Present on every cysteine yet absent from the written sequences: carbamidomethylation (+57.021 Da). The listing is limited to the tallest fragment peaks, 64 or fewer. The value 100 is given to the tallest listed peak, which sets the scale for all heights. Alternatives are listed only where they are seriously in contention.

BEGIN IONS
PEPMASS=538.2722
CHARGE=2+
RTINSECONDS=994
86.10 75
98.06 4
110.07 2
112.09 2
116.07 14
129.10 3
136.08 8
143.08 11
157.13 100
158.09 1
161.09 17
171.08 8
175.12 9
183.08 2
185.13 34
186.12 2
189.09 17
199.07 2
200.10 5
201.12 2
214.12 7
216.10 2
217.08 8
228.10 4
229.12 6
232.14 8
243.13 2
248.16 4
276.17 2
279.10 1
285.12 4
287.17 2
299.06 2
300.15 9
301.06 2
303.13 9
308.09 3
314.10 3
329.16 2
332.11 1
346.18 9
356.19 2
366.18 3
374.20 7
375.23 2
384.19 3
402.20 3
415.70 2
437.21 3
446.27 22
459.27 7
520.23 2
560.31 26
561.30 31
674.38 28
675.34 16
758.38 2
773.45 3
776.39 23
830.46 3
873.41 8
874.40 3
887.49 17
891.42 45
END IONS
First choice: ALDTDTLNGR, 0.99
Mods: none; Elemental formula: C43H74N14O18; Matched intensity: 63%; Bonds covered: 8 of 9; Organism: Myxococcus xanthus; Residues the ladder does not order: A1-L2
Ions assigned: 157.13 a(2), 86.10 immonium L/I, 891.42 y(8), 185.13 b(2), 560.31 y(5), 776.39 y(7), 189.09 DT-CO internal, 675.34 y(6), 175.12 y(1), 346.18 y(3), 300.15 b(3), 873.41 y(8)-H2O, 232.14 y(2), 217.08 DT internal, 459.27 y(4), 229.12 LD internal, 437.21 y(8)-H2O++, 874.40 y(8)-NH3, 314.10 DTD-H2O internal, 112.09 immonium R-NH3, 329.16 y(3)-NH3, 199.07 DT-H2O internal, 758.38 y(7)-H2O, 201.12 LD-CO internal, 158.09 y(1)-NH3, 332.11 DTD internal

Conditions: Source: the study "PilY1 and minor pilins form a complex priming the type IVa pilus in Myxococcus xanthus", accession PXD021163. Species sampled: Myxococcus xanthus DK 1622. The study asks how PilY1 and four minor pilins contribute to type IVa pilus extension in Myxococcus xanthus. Label-free proteomics was used on whole-cell extracts of cells grown on CTT agar and on pull-downs of tagged PilY1.3 or PilW3 against tagged GFP controls, to find interaction partners within the pilus machine. Protease: trypsin. The instrument was Q Exactive.